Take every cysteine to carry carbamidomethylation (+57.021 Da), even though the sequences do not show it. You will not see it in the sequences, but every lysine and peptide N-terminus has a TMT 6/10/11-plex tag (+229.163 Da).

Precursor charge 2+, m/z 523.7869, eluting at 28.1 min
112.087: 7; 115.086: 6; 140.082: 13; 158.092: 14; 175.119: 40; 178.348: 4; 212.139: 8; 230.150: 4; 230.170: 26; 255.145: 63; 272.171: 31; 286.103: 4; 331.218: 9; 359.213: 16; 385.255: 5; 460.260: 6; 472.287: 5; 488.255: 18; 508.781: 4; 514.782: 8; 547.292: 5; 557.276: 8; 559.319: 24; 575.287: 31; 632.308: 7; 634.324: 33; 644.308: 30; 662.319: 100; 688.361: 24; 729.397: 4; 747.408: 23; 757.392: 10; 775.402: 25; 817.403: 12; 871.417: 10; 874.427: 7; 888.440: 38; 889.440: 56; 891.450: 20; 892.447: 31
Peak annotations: 175.119 [y1], 272.171 [y2], 385.255 [y3], 472.287 [y4], 559.319 [y5], 688.361 [y6], 359.213 [b1], 488.255 [b2], 575.287 [b3], 662.319 [b4], 775.402 [b5], 158.092 [y1-NH3], 255.145 [y2-NH3], 557.276 [b3-H2O], 644.308 [b4-H2O], 757.392 [b5-H2O], 331.218 [a1], 460.260 [a2], 547.292 [a3], 634.324 [a4], 747.408 [a5], 514.782 [precursor-H2O^2], 112.087 [imm R-NH3], 230.170 [cleaved tag]
Top hit: EESSIPR
Estimated confidence: high
Molecular formula: C41[13C]4H76N11[15N]O16
Theoretical neutral mass: 1045.5607 Da
Precursor error: -1.4 ppm
Share of listed intensity explained: 71%
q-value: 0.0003
Observed mass: 1045.559 Da

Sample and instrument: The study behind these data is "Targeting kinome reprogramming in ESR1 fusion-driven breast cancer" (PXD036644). Species listed for the study: Homo sapiens and Mus musculus. Sample details: material: patient-derived xenograft tumor; clinical group: ER-positive breast cancer; fraction: 05. Enzyme used for proteolysis: trypsin. Setup: LTQ Orbitrap, HCD.